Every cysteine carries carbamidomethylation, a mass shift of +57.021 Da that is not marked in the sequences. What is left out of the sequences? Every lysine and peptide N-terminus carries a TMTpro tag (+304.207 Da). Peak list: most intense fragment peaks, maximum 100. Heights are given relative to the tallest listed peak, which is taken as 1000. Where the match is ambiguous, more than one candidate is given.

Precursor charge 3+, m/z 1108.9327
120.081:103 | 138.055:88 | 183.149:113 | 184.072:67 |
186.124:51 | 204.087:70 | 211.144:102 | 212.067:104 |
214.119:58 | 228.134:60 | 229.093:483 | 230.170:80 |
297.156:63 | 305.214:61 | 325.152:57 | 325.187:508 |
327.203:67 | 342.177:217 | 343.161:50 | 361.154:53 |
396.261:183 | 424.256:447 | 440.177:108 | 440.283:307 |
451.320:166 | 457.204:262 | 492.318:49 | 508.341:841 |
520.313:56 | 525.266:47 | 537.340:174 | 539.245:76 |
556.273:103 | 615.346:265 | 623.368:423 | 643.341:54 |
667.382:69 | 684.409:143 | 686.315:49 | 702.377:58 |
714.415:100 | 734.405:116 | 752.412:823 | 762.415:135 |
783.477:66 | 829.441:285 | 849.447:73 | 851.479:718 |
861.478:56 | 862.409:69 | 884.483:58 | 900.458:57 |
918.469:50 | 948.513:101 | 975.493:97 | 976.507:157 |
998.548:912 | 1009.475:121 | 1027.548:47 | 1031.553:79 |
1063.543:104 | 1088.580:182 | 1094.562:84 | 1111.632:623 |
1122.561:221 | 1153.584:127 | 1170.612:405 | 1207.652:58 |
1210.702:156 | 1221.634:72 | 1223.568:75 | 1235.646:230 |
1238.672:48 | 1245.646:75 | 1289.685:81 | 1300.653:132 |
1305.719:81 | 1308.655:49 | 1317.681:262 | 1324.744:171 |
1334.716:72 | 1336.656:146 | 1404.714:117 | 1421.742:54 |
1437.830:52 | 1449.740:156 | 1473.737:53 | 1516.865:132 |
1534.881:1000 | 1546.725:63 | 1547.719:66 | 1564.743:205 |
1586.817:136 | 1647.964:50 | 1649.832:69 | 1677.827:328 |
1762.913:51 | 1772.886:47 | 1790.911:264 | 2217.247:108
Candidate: NNIDVFYFSCLIPLNVLFVEDGK
Match confidence: confident, 99%
Could also be: none in contention
Elemental formula: C143[13C]14H240N30[15N]4O42S
Monoisotopic mass: 3323.7761 Da
Mass error: +0.0 ppm
Intensity explained: 62%
Source protein: AP-2 complex subunit beta (Ap2b1, P62944)
Protein positions: 809-831
Organism: Rattus norvegicus
Measured neutral mass: 3323.776 Da
Order taken from the database: N1-Y7
Interpreted peaks:
* 451.320 = y1 +K
* 508.341 = y2 +G
* 623.368 = y3 +D
* 752.412 = y4 +E
* 851.479 = y5 +V
* 998.548 = y6 +F
* 1111.632 = y7 +L
* 1210.702 = y8 +V
* 1324.744 = y9 +N
* 1437.830 = y10 +L
* 1534.881 = y11 +P
* 1647.964 = y12 +I
* 1170.612 = b7
* 1317.681 = b8 +F
* 1404.714 = b9 +S
* 1564.743 = b10 +C
* 1677.827 = b11 +L
* 1790.911 = b12 +I
* 734.405 = y4-18
* 1516.865 = y11-18
* 1153.584 = b7-17
* 1300.653 = b8-17
* 1546.725 = b10-18
* 1547.719 = b10-17
* 1772.886 = b12-18
* 1289.685 = a8
* 1649.832 = a11
* 1762.913 = a12
* 183.149 = int. IP-28
* 186.124 = int. NV-28
* 211.144 = int. IP
* 214.119 = int. NV
* 228.134 = int. NI
* 325.187 = int. PLN
* 327.203 = int. LNV
* 343.161 = int. NID
* 361.154 = int. SCL
* 424.256 = int. PLNV
* 537.340 = int. PLNVL
* 684.409 = int. PLNVLF
* 120.081 = immonium F
* 305.214 = tag ion

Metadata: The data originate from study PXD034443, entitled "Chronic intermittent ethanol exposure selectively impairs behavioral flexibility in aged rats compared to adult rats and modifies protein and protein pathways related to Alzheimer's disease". Taxonomy: Rattus norvegicus. Recorded for this sample: material: hippocampus; time: young adult (8 weeks old at start); tmt mix: ethanol gavage and water gavage rats; fraction: 20. Digested with trypsin. The peptides were measured on Q Exactive HF.